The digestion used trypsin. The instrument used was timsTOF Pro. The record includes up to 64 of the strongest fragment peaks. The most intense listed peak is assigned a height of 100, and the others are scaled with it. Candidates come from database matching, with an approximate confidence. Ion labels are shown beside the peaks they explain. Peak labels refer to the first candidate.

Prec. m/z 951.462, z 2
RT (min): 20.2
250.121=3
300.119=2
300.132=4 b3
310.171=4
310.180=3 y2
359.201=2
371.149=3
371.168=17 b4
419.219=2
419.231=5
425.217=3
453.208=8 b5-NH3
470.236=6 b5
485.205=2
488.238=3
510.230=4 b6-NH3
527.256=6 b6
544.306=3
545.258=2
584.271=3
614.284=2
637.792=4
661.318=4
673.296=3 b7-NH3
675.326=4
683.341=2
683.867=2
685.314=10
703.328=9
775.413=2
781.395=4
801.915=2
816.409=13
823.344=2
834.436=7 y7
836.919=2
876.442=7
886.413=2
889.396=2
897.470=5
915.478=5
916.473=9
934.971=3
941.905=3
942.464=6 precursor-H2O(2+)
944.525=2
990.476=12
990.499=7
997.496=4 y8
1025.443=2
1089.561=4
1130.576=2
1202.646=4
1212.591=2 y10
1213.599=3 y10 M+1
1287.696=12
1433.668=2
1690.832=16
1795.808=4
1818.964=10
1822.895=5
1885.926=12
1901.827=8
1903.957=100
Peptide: (cam)-GANAVGYTNYPDNVVYK, probability 70%
Measured neutral mass: 1900.909 Da